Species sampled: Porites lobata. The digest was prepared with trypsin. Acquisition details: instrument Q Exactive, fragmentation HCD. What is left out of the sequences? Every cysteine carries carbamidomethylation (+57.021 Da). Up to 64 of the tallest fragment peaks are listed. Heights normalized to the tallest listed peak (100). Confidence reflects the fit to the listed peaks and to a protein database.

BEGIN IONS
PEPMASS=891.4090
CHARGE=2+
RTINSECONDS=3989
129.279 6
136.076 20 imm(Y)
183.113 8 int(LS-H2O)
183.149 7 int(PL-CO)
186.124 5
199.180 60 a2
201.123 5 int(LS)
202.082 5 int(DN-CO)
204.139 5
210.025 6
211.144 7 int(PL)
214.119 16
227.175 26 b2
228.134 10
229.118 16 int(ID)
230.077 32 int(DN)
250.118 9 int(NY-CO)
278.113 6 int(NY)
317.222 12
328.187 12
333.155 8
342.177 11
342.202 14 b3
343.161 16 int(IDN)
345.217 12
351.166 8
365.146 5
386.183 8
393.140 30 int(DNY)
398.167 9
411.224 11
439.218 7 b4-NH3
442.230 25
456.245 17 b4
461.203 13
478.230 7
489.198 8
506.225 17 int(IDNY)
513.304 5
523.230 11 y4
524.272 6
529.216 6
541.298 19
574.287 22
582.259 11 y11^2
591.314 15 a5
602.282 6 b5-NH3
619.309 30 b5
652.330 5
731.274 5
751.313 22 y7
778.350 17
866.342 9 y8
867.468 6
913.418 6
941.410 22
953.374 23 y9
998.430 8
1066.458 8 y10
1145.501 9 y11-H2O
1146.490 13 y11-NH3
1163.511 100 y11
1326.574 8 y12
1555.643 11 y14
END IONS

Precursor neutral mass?
Take the m/z, subtract 1.00728, multiply what remains by 2, and you get 1780.803 Da.

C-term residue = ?
The residue is phenylalanine (F).

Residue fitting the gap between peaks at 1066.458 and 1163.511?
The spacing comes out at 97.053. That corresponds to proline (P), residue mass 97.053.

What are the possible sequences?
LIDNYPLSDGGNHYGF [firm]

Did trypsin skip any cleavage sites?
None present.

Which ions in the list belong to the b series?
b2, b3, b4 and b5.

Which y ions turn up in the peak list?
y4, y7, y8, y9, y10, y11, y12 and y14.